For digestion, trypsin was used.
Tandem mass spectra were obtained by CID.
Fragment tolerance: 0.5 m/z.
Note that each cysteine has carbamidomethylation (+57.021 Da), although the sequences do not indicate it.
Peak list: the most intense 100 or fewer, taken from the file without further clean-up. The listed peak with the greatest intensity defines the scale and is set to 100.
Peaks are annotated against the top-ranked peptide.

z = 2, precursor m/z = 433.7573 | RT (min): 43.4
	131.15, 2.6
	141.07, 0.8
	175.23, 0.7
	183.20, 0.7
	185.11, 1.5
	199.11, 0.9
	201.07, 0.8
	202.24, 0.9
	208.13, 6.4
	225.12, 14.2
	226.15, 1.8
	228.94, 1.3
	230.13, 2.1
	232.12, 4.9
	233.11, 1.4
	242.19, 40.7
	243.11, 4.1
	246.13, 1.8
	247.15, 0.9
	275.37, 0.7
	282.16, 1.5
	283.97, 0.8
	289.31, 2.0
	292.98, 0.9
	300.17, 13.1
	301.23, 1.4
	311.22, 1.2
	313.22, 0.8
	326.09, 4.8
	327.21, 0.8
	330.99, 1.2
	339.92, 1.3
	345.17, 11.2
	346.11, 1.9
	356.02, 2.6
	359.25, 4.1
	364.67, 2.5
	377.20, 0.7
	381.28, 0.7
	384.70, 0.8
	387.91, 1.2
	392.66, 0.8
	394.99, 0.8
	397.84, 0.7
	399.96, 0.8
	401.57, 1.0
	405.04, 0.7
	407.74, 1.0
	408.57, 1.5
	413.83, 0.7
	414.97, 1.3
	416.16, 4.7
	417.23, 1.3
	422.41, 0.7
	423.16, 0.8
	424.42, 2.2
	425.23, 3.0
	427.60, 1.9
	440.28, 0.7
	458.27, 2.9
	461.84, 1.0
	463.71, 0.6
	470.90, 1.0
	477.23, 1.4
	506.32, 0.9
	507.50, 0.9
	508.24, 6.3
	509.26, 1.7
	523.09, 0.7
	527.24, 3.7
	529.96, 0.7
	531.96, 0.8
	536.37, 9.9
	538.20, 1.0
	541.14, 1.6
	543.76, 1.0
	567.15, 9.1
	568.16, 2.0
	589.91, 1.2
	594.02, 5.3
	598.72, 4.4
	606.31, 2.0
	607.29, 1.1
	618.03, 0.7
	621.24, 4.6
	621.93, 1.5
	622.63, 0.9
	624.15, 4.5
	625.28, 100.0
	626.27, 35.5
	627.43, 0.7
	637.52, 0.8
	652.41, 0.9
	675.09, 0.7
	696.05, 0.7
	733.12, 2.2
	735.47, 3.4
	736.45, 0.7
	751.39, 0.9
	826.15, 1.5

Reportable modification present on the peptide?
Yes, namely a heavy SILAC label on K7.

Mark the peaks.
225.12 = b2-NH3 | 242.19 = b2 | 300.17 = y2 | 567.15 = b5 | 568.16 = b5+i | 625.28 = y5 | 626.27 = y5+i | 735.47 = y6-H2O | 736.45 = y6-H2O+i

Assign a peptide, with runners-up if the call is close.
LQPLDFK(+6) (confidence 90%)

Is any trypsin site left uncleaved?
There are none.

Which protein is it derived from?
Antithrombin-III (Serpinc1, P32261), residues 203 to 209 (not unique: other genes encoding it, 1).